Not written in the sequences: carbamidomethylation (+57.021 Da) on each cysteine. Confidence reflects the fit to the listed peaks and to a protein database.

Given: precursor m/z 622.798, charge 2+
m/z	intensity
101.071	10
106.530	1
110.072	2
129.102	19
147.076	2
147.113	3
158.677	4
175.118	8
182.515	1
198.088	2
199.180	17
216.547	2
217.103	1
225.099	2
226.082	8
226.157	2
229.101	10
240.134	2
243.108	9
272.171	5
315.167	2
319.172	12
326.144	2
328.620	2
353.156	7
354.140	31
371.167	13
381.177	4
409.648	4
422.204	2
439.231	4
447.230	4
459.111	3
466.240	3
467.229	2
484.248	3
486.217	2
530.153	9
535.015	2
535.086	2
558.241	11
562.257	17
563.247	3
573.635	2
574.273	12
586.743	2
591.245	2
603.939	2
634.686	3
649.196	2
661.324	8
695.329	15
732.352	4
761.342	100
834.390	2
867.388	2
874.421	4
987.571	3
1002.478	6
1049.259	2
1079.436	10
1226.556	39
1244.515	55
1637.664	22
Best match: QNQIPTEDGSR - 0.99
Mods: none
Formula: C49H81N17O21
Theoretical neutral mass: 1243.5793 Da
Bond coverage: 6 of 10
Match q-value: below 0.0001
Protein: Actin-histidine N-methyltransferase (SETD3, Q86TU7)
Position in protein: 255-265
Species: Homo sapiens
Neutral mass: 1243.581 Da
Labelled peaks: y1 (175.12), y3 (319.17), y5 (563.25), y7 (761.34), y7 2+ (381.18), y8 (874.42), y9 (1002.48), b2 (243.11), b3 (371.17), b4 (484.25), b2-H2O (225.10), b2-NH3 (226.08), b3-H2O (353.16), b3-NH3 (354.14), b4-H2O (466.24), b4-NH3 (467.23), a1 (101.07)

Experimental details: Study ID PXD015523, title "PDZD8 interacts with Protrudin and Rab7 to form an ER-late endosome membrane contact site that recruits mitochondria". The material is from Homo sapiens. Experimental condition: strain: HCT116; material: cells; treatment: DSP crosslinking; extract: immunoprecipitation, on-bead tryptic digest. The proteins had been digested by trypsin. The instrument was Q Exactive Plus. Where isotope peaks gave a fragment's charge, it was converted to its singly charged m/z.